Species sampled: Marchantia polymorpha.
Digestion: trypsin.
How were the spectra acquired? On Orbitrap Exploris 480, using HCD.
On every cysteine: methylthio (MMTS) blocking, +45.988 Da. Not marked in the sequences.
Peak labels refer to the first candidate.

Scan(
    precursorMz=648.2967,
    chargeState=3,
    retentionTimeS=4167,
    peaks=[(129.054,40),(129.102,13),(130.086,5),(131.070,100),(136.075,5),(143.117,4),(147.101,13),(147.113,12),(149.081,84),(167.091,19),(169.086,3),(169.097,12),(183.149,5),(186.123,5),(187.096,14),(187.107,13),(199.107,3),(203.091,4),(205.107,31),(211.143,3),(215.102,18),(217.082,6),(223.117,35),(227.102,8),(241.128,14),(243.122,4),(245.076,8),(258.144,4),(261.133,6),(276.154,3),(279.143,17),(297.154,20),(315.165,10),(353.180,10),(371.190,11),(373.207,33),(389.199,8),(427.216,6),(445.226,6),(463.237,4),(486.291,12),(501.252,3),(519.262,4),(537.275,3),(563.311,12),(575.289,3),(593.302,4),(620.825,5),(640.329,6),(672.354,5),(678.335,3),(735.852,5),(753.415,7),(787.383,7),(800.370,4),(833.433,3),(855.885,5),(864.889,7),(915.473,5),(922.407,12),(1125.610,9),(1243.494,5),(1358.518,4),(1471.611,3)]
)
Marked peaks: 147.113 y1, 276.154 y2, 373.207 y3, 187.107 y3++, 486.291 y4, 672.354 y6, 787.383 y7, 915.473 y8, 1125.610 y10, 563.311 y10++, 620.825 y11++, 678.335 y12++, 735.852 y13++, 800.370 y14++, 864.889 y15++, 922.407 y16++, 215.102 b2, 129.102 y1-H2O, 130.086 y1-NH3, 258.144 y2-H2O, 855.885 y15-H2O++, 315.165 int(KDA), 640.329 int(PLKDAD)
Plausible peptides:
  VDEEDDDPLKDADLPEK - firm
Molecular formula: C81H127N19O36; Calculated mass: 1941.8691 Da; Error: -0.4 ppm; Taxon: Marchantia polymorpha